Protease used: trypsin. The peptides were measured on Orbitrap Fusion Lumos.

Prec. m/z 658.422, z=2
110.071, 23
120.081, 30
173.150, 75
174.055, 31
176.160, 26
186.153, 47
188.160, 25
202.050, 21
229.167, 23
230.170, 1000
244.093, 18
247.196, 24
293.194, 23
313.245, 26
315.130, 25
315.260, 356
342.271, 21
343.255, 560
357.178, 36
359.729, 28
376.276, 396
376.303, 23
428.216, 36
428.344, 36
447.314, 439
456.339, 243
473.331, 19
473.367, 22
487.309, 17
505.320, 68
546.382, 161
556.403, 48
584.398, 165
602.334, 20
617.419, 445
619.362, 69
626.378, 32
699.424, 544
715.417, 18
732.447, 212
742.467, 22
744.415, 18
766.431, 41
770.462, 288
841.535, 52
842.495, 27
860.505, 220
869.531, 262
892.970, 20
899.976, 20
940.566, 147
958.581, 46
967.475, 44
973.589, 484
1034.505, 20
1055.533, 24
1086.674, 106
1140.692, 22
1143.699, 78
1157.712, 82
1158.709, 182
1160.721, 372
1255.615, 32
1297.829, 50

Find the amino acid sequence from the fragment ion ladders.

Precursor (2+) at m/z 658.422: neutral mass 1314.829 Da.

y ions: C-terminus first, starting mass water plus a proton (19.018):
y1 376.276: +357.258 = K(+229.16)
y2 447.314: +71.038 = A
y3 546.382: +99.068 = V
y4 617.419: +71.037 = A
y5 732.447: +115.028 = D
y6 860.505: +128.058 = Q
y7 973.589: +113.084 = L/I
Difference between MH+ and the last y ion: 342.25 = L/I with the terminal +229.16

Stepping through the b ions from the N-terminus, beginning from a proton (1.007):
b1 343.255: +342.248 = L/I with the terminal +229.16
b2 456.339: +113.084 = L/I
b3 584.398: +128.059 = Q
b4 699.424: +115.026 = D
b5 770.462: +71.038 = A
b6 869.531: +99.069 = V
b7 940.566: +71.035 = A
Taking water and the last b ion from MH+ leaves 357.26 = K(+229.16)

Record: peptide [TMT6plex]-ILQDAVAK[TMT6plex], matched; mass 1314.828 Da, calculated. Caveat: nothing in these steps tells L from I.

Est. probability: 0.99
Explained peaks:
| m/z | ion |
|---|---|
| 230.170 | intact tag |
| 244.093 | int. QD |
| 315.130 | int. QDA |
| 315.260 | a_1+ |
| 343.255 | b_1+ |
| 357.178 | int. LQD |
| 376.276 | y_1+ |
| 428.216 | int. LQDA |
| 428.344 | a_2+ |
| 447.314 | y_2+ |
| 456.339 | b_2+ |
| 546.382 | y_3+ |
| 556.403 | a_3+ |
| 584.398 | b_3+ |
| 617.419 | y_4+ |
| 699.424 | b_4+ |
| 715.417 | y_5-NH3+ |
| 732.447 | y_5+ |
| 742.467 | a_5+ |
| 770.462 | b_5+ |
| 841.535 | a_6+ |
| 842.495 | y_6-H2O+ |
| 860.505 | y_6+ |
| 869.531 | b_6+ |
| 940.566 | b_7+ |
| 973.589 | y_7+ |